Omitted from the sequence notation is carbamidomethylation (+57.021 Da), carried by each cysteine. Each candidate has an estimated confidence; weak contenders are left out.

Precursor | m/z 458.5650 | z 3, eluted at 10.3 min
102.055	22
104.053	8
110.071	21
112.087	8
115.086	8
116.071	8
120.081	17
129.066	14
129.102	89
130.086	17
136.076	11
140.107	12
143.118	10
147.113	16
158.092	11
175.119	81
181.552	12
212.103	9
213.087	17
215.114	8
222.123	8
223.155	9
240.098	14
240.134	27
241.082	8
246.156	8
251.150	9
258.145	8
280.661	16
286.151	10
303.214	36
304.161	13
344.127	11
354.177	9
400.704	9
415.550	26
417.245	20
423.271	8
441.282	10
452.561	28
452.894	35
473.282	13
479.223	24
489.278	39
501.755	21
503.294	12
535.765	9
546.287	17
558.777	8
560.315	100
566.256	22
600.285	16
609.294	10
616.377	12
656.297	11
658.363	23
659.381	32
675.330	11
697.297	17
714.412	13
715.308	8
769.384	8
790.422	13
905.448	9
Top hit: EKNPDMVAGEKR (confidence 99%)
Modifications: none
Elemental formula: C56H96N18O20S
Calculated mass: 1372.6769 Da
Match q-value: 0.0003
Protein: Eukaryotic translation initiation factor 2 subunit 2 (EIF2S2, P20042)
Location: 189-200
Protein's organism: Homo sapiens
Measured neutral mass: 1372.673 Da
Assigned peaks:
102.055 → a1
104.053 → imm M
112.087 → imm R-17
129.066 → int AG
158.092 → y1-17
175.119 → y1
212.103 → int NP
213.087 → int PD
240.134 → b2-18
258.145 → b2
280.661 → y5^2
303.214 → y2
344.127 → int PDM
354.177 → b3-18
415.550 → y11^3
452.561 → prec-18^3
452.894 → prec-17^3
489.278 → y4
501.755 → y9^2
558.777 → y10^2
560.315 → y5
566.256 → b5-18
600.285 → b11^2
659.381 → y6
697.297 → b6-18
715.308 → b6
790.422 → y7
905.448 → y8

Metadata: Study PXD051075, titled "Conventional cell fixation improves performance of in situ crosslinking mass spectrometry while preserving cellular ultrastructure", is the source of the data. Organisms in this study: Escherichia coli and Homo sapiens. Recorded for this sample: strain: A549; material: cells; treatment: 4% formaldehyde fixation; dose: 1 mM labeling reagent; time: 30 min labeling; medium: Ham's F-12K with 10% FBS. Protein cleavage by trypsin. The instrument in this experiment was Orbitrap Eclipse; ions were fragmented by HCD.